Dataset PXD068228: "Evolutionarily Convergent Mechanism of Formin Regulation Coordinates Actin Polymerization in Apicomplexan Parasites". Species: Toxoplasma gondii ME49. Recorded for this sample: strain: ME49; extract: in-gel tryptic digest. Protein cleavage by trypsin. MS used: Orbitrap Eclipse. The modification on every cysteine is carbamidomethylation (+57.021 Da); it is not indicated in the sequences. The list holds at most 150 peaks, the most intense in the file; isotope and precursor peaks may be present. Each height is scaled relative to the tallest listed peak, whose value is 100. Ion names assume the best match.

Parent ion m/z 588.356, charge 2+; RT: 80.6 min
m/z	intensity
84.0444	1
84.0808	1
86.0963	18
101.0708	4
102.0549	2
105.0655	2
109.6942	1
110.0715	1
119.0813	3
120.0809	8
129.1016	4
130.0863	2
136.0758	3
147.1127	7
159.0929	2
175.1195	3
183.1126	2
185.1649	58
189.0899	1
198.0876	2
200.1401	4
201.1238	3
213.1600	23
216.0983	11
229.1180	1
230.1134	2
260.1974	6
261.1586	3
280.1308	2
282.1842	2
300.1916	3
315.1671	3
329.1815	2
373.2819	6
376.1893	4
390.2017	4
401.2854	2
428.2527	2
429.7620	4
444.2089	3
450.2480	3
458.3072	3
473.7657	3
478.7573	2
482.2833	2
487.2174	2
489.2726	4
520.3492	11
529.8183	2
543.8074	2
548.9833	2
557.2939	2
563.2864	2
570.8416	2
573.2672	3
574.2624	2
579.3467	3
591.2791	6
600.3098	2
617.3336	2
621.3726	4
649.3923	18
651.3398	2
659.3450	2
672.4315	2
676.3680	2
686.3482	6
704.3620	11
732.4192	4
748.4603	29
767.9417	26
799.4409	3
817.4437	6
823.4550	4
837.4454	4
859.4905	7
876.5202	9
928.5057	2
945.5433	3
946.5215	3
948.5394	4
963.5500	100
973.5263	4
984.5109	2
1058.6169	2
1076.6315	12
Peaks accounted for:
84.0444 → E-H2O immonium
84.0808 → K-NH3 immonium
86.0963 → L/I immonium
101.0708 → Q immonium
102.0549 → E immonium
120.0809 → F immonium
129.1016 → y1-H2O
130.0863 → y1-NH3
147.1127 → y1
183.1126 → LS-H2O internal
185.1649 → a2
198.0876 → SQ-H2O internal
201.1238 → LS internal
213.1600 → b2
216.0983 → SQ internal
229.1180 → VE internal
260.1974 → y2
261.1586 → FL internal
282.1842 → b3-H2O
300.1916 → b3
315.1671 → SQV internal
329.1815 → LSQ internal
373.2819 → y3
376.1893 → VEF internal
390.2017 → EFL internal
428.2527 → b4
429.7620 → y7-H2O++
444.2089 → SQVE internal
473.7657 → y8-NH3++
482.2833 → y8++
489.2726 → VEFL internal
520.3492 → y4
529.8183 → y9-H2O++
579.3467 → p-H2O++
649.3923 → y5
748.4603 → y6
859.4905 → y7-NH3
876.5202 → y7
945.5433 → y8-H2O
946.5215 → y8-NH3
963.5500 → y8
1058.6169 → y9-H2O
1076.6315 → y9
Best candidate: VLSQVEFLIK
Confidence: 99%
Mods: none
Formula: C56H94N12O15
Theoretical neutral mass: 1174.6962 Da
Intensity explained: 73%
Cleavages seen: 9 of 9
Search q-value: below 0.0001
Measured neutral mass: 1174.697 Da
Residues whose order the peaks leave open: none